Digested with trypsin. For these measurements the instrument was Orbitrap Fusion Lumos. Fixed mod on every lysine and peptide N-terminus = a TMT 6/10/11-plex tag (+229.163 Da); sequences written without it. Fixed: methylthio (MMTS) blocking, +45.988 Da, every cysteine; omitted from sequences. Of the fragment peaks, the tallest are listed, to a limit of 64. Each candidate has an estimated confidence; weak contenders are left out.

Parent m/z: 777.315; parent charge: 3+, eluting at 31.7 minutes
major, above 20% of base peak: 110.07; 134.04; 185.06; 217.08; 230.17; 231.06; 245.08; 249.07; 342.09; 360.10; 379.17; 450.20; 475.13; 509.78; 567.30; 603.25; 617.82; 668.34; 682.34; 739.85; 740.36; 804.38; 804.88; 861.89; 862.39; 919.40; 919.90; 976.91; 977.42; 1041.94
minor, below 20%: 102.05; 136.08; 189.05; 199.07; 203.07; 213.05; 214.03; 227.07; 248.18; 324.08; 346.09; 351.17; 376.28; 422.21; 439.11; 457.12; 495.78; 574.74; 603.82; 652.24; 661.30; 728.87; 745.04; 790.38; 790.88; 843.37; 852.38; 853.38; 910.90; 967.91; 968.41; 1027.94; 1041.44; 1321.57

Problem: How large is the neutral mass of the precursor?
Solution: Subtract 1.00728 from the m/z and multiply the result by 3: 2328.923 Da.

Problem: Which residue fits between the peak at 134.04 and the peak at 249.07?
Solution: That is a gap of 115.03, so it matches aspartate (D) (residue mass 115.03).

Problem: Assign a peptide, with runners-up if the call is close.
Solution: CAPNKDTEDEDDDEDD
Conf.: 0.99

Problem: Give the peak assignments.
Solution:
ion	m/z
b9(2+) isotope	740.36
b9(2+)	739.85
b13(2+) isotope	977.42
b6(2+)	567.30
y2	249.07
tag ion	230.17
b11(2+) isotope	862.39
b12(2+) isotope	919.90
b8(2+)	682.34
b2	450.20
b11(2+)	861.89
b10(2+) isotope	804.88
b13(2+)	976.91
internal ED	245.08
y1	134.04
b12(2+)	919.40
y2-18	231.06
b10(2+)	804.38
b7(2+)	617.82
b1	379.17
b14(2+) isotope	1041.94
b5(2+)	509.78
y3-18	360.10
y4-18	475.13
internal DT	217.08
internal ED-18	227.07
a2	422.21
b13-17(2+)	968.41
b14(2+)	1041.44
internal DDD	346.09
immonium E	102.05
a1	351.17
internal DT-18	199.07
b13-18(2+)	967.91
b4	661.30

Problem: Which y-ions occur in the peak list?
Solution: y1 and y2.

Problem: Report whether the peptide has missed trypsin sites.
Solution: 1: after K5.

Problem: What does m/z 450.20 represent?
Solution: The ion b2 gives the peak at m/z 450.20; it corresponds to the first 2 residues (CA), charge 1+.